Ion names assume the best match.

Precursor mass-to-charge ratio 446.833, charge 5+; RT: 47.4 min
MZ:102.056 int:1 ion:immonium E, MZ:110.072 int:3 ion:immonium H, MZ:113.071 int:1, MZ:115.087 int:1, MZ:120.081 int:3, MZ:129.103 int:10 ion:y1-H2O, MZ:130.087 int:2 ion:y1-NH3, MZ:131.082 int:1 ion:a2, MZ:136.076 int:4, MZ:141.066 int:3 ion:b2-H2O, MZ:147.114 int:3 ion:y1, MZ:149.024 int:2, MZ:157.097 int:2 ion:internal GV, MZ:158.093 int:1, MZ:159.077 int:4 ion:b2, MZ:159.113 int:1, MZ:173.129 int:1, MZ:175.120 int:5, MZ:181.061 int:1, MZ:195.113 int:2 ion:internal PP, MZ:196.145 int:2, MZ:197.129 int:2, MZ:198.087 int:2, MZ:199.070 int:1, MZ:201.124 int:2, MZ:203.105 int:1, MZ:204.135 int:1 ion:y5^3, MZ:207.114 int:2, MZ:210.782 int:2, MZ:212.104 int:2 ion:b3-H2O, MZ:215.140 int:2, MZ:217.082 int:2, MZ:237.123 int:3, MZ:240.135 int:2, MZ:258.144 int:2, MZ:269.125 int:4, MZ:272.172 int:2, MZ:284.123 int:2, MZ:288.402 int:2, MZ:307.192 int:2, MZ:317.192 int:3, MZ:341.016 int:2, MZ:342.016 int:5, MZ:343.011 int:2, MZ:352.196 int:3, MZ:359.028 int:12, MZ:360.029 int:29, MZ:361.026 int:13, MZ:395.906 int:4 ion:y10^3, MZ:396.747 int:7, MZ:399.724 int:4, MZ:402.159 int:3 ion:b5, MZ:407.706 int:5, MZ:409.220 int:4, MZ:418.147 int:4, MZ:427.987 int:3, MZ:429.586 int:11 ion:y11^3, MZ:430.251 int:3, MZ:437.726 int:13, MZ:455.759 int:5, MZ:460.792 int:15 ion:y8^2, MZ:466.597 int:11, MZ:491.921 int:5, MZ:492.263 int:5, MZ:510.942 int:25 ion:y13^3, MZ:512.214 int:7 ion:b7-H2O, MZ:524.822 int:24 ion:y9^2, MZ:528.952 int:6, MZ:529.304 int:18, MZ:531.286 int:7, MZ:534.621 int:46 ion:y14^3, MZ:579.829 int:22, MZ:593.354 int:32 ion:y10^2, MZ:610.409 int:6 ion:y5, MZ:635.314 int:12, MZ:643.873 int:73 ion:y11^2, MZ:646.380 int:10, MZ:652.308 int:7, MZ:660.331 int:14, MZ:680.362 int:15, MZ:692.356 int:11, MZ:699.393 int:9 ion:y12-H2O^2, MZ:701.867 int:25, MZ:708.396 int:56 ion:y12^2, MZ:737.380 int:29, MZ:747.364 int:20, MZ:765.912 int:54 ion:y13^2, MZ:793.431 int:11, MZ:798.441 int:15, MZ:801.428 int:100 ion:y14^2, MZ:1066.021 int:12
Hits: {"GTADGAGVADETHQGPRPPLRK": 0.99}
Modified residues: none
Formula: C93H152N32O32
Theoretical neutral mass: 2229.1250 Da
Intensity explained: 54%
Observed mass: 2229.129 Da
Residues whose order the peaks leave open: G1-T2, A3-G5, A6-V8, G15-R17, P18-R21

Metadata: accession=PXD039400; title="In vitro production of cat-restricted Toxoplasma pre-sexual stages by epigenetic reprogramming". The study's record names Homo sapiens and Toxoplasma gondii RH. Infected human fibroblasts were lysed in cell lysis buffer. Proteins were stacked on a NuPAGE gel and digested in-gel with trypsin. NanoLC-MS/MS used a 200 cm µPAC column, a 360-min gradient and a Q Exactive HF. Sample conditions: strain: RH AP2XII-1 mAID / AP2XI-2 mAID; material: infected human foreskin fibroblast cells; genotype: AP2XII-1 and AP2XI-2 conditional double knockdown (auxin-inducible degron); treatment: indole-3-acetic acid (AP2 depletion); time: 48 h; medium: DMEM with 10% fetal bovine serum. Enzymatic digestion was performed using trypsin. Instrument of acquisition: Q Exactive HF.